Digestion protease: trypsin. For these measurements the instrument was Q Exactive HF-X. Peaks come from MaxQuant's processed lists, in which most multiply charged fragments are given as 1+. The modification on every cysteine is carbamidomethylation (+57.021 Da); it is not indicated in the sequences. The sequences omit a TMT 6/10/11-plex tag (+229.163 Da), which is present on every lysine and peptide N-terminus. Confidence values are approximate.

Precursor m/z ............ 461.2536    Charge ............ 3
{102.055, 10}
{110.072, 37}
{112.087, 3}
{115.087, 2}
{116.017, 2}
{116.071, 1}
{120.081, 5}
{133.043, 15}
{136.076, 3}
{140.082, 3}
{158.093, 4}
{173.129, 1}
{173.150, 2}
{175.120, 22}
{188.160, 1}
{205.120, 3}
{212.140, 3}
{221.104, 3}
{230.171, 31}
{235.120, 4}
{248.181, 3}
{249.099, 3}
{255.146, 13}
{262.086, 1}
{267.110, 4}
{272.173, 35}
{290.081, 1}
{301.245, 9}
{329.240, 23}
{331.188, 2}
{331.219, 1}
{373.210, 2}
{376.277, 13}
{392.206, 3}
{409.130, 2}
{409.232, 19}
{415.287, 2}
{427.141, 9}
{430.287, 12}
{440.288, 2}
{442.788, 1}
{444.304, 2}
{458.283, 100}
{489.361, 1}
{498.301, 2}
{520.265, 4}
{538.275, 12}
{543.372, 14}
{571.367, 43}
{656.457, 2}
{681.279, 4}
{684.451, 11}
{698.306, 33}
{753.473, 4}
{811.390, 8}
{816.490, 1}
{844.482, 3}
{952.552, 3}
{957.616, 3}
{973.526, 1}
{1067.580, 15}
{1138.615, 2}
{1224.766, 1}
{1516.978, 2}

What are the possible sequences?
VEILCEHPR
Confidence: high, 99%

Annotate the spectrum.
ion	m/z
b2	458.283
b3	571.367
H immonium	110.072
y2	272.173
y5	698.306
cleaved tag	230.171
b1	329.240
y1	175.120
y3	409.232
C(cam) immonium	133.043
a3	543.372
y2-NH3	255.146
y4	538.275
a2	430.287
b4	684.451
E immonium	102.055
internal CEH	427.141
a1	301.245
y6	811.390
y4-H2O	520.265
y5-NH3	681.279
internal EH	267.110
internal HP	235.120
y1-NH3	158.093
y3^2	205.120
internal EH-H2O	249.099
b5	844.482
R-NH3 immonium	112.087
y3-NH3	392.206
internal CEH-H2O	409.130
a4	656.457
internal CE-CO	262.086
a5	816.490
b6	973.526
internal CE	290.081

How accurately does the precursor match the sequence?
m/z (calc) = 461.2535; error = +0.2 ppm.

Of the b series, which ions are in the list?
b1, b2, b3, b4, b5 and b6.

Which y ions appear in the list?
y1, y2, y3, y4, y5 and y6.